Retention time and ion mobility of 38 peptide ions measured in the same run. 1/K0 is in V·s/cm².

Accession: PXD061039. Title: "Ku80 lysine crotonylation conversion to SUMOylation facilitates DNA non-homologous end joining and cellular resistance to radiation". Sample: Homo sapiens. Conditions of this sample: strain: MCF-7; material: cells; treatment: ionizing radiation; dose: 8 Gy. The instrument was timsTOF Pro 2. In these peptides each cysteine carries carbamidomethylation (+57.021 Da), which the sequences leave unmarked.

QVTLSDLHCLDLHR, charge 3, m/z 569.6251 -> 1/K0 0.828, RT 36.0 min
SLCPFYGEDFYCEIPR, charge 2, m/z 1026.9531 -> 1/K0 1.179, RT 66.9 min
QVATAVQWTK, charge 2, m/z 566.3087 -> 1/K0 0.893, RT 18.3 min
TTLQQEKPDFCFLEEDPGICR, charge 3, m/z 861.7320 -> 1/K0 0.954, RT 53.9 min
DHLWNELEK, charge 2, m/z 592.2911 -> 1/K0 0.948, RT 25.8 min
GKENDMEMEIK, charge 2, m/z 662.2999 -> 1/K0 0.968, RT 10.6 min
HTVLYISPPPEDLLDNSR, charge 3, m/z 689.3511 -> 1/K0 0.892, RT 54.2 min
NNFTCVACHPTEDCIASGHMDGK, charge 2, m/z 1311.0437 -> 1/K0 1.298, RT 23.1 min
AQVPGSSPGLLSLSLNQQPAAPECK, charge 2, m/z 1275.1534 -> 1/K0 1.332, RT 56.0 min
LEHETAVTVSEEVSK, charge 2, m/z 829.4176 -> 1/K0 1.070, RT 14.7 min
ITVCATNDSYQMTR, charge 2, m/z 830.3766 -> 1/K0 1.048, RT 23.1 min
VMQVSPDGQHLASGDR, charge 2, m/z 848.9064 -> 1/K0 1.081, RT 13.4 min
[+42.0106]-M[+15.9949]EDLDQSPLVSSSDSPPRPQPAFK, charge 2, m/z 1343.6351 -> 1/K0 1.333, RT 48.0 min
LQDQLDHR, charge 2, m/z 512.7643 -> 1/K0 0.873, RT 3.6 min
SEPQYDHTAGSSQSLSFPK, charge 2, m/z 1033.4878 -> 1/K0 1.178, RT 22.8 min
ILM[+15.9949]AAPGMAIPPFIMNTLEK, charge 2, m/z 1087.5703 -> 1/K0 1.245, RT 82.5 min
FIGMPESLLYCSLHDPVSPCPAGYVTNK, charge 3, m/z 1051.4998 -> 1/K0 1.089, RT 75.3 min
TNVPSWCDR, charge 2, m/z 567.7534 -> 1/K0 0.881, RT 16.2 min
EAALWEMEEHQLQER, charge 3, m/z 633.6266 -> 1/K0 0.890, RT 42.7 min
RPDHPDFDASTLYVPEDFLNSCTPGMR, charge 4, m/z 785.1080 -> 1/K0 0.956, RT 66.1 min
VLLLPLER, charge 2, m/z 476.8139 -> 1/K0 0.852, RT 51.1 min
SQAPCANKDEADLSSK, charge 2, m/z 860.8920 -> 1/K0 1.070, RT 6.1 min
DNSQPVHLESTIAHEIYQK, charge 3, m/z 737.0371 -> 1/K0 0.992, RT 41.5 min
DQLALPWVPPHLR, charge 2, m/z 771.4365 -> 1/K0 1.048, RT 62.8 min
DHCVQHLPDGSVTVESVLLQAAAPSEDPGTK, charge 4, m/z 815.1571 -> 1/K0 1.080, RT 61.2 min
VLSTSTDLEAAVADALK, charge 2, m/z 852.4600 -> 1/K0 1.110, RT 70.4 min
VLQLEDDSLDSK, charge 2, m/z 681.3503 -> 1/K0 1.004, RT 30.3 min
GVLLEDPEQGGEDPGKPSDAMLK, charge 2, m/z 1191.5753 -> 1/K0 1.271, RT 39.7 min
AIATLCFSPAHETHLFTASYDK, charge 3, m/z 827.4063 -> 1/K0 1.021, RT 49.5 min
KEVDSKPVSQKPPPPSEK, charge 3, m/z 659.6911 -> 1/K0 0.963, RT 4.2 min
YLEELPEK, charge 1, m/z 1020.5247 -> 1/K0 1.096, RT 20.3 min
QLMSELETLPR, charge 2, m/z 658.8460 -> 1/K0 0.968, RT 46.4 min
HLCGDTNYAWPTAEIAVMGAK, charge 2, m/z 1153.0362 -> 1/K0 1.256, RT 55.9 min
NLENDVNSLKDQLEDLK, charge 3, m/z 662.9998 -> 1/K0 0.858, RT 61.6 min
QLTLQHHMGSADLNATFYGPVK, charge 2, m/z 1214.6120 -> 1/K0 1.302, RT 39.0 min
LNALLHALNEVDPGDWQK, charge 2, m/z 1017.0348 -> 1/K0 1.275, RT 63.5 min
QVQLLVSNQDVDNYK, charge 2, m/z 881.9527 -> 1/K0 1.117, RT 37.4 min
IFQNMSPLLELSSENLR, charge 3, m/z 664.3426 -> 1/K0 0.951, RT 74.4 min